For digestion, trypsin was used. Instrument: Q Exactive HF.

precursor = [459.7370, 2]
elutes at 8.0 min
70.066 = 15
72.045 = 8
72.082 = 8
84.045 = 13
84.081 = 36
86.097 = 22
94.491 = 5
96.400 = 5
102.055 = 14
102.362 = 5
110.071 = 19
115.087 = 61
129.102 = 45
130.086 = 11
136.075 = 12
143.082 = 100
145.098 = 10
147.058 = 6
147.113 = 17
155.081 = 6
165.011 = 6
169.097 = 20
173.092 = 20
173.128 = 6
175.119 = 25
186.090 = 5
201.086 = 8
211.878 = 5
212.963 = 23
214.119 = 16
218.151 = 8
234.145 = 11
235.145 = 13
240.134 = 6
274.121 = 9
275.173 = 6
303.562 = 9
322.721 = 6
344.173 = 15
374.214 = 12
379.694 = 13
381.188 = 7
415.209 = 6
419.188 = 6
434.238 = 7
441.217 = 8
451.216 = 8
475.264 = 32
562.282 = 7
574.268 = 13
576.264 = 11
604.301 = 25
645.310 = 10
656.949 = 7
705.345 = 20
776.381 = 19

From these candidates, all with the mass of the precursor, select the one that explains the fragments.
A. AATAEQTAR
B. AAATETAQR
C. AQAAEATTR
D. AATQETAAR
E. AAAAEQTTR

B. Matched b and y ions by option: 5 for A, 8 for B, 1 for C, 3 for D and 5 for E.

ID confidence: 99%
Fragment assignments: 175.119 [y(1)]; 374.214 [y(3)]; 475.264 [y(4)]; 604.301 [y(5)]; 705.345 [y(6)]; 776.381 [y(7)]; 143.082 [b(2)]; 214.119 [b(3)]; 344.173 [y(6)-H2O 2+]; 379.694 [y(7)-H2O 2+]; 415.209 [y(8)-H2O 2+]; 115.087 [a(2)]; 451.216 [precursor-NH3 2+]; 145.098 [internal AT-CO]; 155.081 [internal AT-H2O]; 173.092 [internal AT]; 84.045 [imm(E-H2O)]; 102.055 [imm(E)]